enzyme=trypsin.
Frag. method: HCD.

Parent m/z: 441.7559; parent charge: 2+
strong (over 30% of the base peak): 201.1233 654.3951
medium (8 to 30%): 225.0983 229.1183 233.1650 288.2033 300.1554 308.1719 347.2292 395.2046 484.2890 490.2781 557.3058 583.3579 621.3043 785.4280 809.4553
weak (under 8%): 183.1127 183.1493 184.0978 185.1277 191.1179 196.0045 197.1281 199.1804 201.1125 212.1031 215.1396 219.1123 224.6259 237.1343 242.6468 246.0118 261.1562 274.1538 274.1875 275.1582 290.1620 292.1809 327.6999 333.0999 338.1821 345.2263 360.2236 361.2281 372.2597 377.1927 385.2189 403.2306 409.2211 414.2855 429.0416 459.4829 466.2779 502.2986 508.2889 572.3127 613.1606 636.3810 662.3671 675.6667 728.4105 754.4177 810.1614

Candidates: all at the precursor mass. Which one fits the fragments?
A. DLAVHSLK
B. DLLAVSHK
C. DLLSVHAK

DLAVHSLK, choice A. Matched b and y ion counts: 9 for A, 3 for B and 3 for C.

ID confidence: strong
Interpreted peaks:
ion	m/z
a2	201.1233
y6	654.3951
b2	229.1183
y4	484.2890
int AVH	308.1719
y3	347.2292
y5	583.3579
int AVHS	395.2046
int HS	225.0983
b3	300.1554
y4-H2O	466.2779
y6++	327.6999
int VH	237.1343
y6-H2O	636.3810
int HSL	338.1821
y4++	242.6468
y5++	292.1809
int LA	185.1277